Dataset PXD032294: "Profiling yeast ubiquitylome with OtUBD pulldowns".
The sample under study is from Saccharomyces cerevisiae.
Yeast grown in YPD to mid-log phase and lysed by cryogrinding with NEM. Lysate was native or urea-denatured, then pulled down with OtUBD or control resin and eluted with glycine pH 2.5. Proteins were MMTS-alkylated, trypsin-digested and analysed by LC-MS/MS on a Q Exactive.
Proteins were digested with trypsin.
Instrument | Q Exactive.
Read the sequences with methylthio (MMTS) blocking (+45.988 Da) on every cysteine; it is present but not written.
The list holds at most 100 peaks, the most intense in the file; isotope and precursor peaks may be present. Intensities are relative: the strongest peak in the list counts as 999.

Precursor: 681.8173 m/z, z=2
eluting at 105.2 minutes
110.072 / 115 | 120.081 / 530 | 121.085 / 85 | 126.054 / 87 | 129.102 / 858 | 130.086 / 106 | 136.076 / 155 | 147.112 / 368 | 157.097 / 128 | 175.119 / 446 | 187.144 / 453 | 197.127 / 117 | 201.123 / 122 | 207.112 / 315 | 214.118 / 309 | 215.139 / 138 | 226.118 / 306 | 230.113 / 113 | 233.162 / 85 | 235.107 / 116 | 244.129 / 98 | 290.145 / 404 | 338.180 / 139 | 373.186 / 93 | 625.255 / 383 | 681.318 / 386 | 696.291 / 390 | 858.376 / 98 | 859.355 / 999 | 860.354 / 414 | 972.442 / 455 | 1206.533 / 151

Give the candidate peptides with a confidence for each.
GVSFIYAGYDDR [almost certain, 99%]

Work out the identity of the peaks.
- 120.081: immonium F
- 121.085: immonium F isotope
- 129.102: a2
- 136.076: immonium Y
- 157.097: b2
- 175.119: y1
- 207.112: SF-CO internal
- 226.118: b3-H2O
- 235.107: SF internal
- 244.129: b3
- 290.145: y2
- 373.186: b4-H2O
- 625.255: y5
- 696.291: y6
- 859.355: y7
- 860.354: y7 isotope
- 972.442: y8
- 1206.533: y10

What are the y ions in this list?
y1, y2, y5, y6, y7, y8 and y10.

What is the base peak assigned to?
The annotation at m/z 859.355 is y7, which stands for the last 7 residues (YAGYDDR), charge 1+.

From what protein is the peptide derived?
Proteasome subunit alpha type-3 (PRE9, P23638), residues 132 to 143.